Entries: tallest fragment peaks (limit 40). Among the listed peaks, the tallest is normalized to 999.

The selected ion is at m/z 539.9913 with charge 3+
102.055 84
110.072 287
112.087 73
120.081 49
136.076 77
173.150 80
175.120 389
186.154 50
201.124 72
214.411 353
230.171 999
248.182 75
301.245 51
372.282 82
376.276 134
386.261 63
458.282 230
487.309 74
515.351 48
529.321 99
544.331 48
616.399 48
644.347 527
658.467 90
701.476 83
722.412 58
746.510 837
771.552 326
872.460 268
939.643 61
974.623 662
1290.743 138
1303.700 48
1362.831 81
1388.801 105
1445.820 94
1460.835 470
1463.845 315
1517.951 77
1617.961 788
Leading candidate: (tmt)-K(succ)ADIDLTK(tmt)R
ID confidence: 0.90
Mods: a TMT 6/10/11-plex tag on the N-terminus, succinylation on K1 and a TMT 6/10/11-plex tag on K8
Elemental formula: C65[13C]8H126N16[15N]2O22
Monoisotopic mass: 1616.9503 Da
Precursor mass error: +1.1 ppm
Bonds covered: 5 of 8
Source protein: Small ribosomal subunit protein uS13 (RPS18, P62269)
Protein's organism: Homo sapiens
Measured neutral mass: 1616.952 Da
Residues the ladder does not order: I4-D5, L6-K8
Matched peaks: 112.087 = immonium R-NH3; 175.120 = y1; 230.171 = whole tag; 458.282 = b1; 515.351 = y2-NH3; 529.321 = b2; 616.399 = y3-NH3; 644.347 = b3; 746.510 = y4; 872.460 = b5; 974.623 = y6; 1617.961 = precursor

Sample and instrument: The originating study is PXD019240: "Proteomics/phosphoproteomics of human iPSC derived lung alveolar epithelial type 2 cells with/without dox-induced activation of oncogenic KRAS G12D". Organism(s): Homo sapiens. Experimental condition: strain: iPSC line with NKX2-1 GFP and SFTPC tdTomato reporters; material: iPSC-derived alveolar epithelial type 2 cells; genotype: doxycycline-inducible KRAS G12D in AAVS1; extract: whole proteome; tmt mix: doxycycline vs vehicle. The peptides come from proteins digested with trypsin. Instrument | Q Exactive HF-X. Peaks come from MaxQuant's processed lists, in which most multiply charged fragments are given as 1+.